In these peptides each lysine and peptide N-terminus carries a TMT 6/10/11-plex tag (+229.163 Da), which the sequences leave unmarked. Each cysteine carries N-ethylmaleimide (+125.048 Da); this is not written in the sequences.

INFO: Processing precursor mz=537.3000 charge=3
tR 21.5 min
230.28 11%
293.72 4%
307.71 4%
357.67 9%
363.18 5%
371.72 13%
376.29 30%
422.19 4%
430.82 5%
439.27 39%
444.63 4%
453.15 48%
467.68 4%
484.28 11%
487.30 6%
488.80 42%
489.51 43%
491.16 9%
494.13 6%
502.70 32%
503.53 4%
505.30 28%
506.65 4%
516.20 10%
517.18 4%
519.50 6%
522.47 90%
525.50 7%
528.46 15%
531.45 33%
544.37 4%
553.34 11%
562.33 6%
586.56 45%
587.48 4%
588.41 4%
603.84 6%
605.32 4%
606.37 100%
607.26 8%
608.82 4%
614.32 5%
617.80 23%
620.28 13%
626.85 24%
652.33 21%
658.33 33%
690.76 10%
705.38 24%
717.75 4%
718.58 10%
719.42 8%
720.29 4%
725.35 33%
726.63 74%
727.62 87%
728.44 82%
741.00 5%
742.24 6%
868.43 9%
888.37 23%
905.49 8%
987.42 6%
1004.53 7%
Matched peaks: y1 (376.29) | y2 (505.30) | y3 (606.37) | y4 (705.38) | y5 (868.43) | b2 (614.32) | b2 2+ (307.71) | b3 (742.24) | b3 2+ (371.72) | b4 (905.49) | b4 2+ (453.15) | b5 (1004.53) | b5 2+ (502.70) | b6 2+ (553.34) | b7 2+ (617.80) | y2-H2O (487.30) | y3-H2O (588.41) | b3-NH3 (725.35) | parent-H2O 3+ (531.45) | y3 isotope (607.26)
Rank 1: RCQYVTEK
Reliability: confident, 99%
Other contenders: none in contention
Formula: C65[13C]8H118N16[15N]2O20S
Calculated monoisotopic mass: 1608.8700 Da
Precursor error: +5.1 ppm
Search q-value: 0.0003
Order taken from the database: R1-C2

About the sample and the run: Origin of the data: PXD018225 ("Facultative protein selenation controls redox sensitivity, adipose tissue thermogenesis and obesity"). The biological material was derived from Mus musculus. Peptides were produced with trypsin as the protease. Recorded with CID fragmentation (instrument: LTQ Orbitrap Velos). Fragment tolerance: 0.5 m/z.